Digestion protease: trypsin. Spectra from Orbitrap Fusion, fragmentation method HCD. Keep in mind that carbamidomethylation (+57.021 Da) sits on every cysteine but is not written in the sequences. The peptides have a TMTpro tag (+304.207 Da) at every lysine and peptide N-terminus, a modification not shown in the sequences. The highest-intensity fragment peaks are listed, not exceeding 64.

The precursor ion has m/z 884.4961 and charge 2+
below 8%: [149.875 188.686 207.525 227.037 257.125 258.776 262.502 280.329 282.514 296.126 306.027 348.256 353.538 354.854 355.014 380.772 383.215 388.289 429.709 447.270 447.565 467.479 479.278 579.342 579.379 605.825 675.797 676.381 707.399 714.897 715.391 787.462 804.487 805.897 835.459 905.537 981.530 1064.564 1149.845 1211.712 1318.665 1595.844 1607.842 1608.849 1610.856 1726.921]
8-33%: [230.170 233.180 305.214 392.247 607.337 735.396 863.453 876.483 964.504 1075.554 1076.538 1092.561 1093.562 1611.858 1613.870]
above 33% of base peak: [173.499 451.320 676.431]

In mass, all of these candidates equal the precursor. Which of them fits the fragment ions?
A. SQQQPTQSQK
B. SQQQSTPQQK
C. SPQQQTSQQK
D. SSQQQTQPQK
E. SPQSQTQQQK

D, namely SSQQQTQPQK. Ion matches (b and y): 3 for A, 7 for B, 3 for C, 12 for D and 3 for E.

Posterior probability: 0.99
Interpreted peaks: internal-QQ at 257.125, tag ion at 305.214, b1+ at 392.247, y1+ at 451.320, b2+ at 479.278, a3+ at 579.342, y2+ at 579.379, b3+ at 607.337, y3+ at 676.431, a4+ at 707.399, b4+ at 735.396, y4-NH3+ at 787.462, y4+ at 804.487, a5+ at 835.459, b5+ at 863.453, y5+ at 905.537, b6+ at 964.504, a7+ at 1064.564, b7+ at 1092.561